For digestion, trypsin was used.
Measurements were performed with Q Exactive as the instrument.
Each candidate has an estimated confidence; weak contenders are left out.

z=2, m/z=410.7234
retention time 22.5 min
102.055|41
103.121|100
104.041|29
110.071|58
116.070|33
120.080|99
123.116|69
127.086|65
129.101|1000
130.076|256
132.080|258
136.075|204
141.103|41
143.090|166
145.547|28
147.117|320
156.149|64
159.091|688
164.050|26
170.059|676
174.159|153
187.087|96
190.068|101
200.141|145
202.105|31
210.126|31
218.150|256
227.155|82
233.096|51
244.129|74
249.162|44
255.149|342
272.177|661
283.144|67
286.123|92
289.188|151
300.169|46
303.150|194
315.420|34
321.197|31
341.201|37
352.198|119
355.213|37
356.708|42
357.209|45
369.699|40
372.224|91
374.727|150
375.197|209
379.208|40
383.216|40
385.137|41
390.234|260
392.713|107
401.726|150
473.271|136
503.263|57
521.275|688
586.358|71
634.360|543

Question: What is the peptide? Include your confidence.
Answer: WIMTAAK
Chance of being right: 99%

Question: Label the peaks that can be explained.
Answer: {"y2": 218.150, "y3": 289.188, "y4": 390.234, "y5": 521.275, "y6": 634.360, "b2": 300.169, "y1-H2O": 129.101, "y2-H2O": 200.141, "y4-H2O": 372.224, "y5-H2O": 503.263, "a2": 272.177, "int TAA": 244.129, "imm W": 159.091}